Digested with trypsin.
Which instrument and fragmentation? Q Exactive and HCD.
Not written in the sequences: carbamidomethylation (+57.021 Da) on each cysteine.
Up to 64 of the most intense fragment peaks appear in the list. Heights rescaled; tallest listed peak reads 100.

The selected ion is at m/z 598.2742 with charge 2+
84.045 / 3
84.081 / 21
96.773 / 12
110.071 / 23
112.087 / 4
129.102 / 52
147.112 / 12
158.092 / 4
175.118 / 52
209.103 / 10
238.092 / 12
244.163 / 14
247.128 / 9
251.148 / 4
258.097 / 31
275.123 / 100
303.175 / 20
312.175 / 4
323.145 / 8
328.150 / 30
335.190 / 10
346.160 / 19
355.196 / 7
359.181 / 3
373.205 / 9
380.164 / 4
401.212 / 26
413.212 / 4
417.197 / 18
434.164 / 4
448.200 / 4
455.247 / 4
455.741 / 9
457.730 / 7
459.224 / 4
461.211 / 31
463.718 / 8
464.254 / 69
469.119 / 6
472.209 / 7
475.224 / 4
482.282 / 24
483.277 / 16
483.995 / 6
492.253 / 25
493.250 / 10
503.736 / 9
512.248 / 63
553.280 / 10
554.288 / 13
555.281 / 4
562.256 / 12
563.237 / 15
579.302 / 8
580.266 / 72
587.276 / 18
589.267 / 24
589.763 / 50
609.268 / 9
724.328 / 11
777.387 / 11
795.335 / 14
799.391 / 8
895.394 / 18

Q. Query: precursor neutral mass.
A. 1194.534 Da; that is (m/z − 1.00728) times 2.

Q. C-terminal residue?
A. Residue: arginine (R).

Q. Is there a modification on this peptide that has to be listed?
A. Yes, the peptide has deamidation on Q8.

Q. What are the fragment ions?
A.
m/z 175.118: y1
m/z 401.212: y3
m/z 587.276: y5
m/z 724.328: y6
m/z 895.394: y8
m/z 448.200: y8 2+
m/z 512.248: y9 2+
m/z 472.209: b5
m/z 609.268: b6
m/z 795.335: b8
m/z 158.092: y1-NH3
m/z 503.736: y9-NH3 2+
m/z 589.267: p-H2O 2+
m/z 589.763: p-NH3 2+
m/z 84.045: Imm-E-H2O
m/z 84.081: Imm-K-NH3
m/z 110.071: Imm-H
m/z 112.087: Imm-R-NH3

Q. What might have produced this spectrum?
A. GDKGNHGQ(deam)PER [very strong]

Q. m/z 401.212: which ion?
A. The peak at m/z 401.212 is y3: the last 3 residues (PER), charge 1+.

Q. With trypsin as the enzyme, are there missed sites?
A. 1 skipped, after K3.

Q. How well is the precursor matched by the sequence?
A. Calculated m/z 598.2762 implies an error of -3.3 ppm.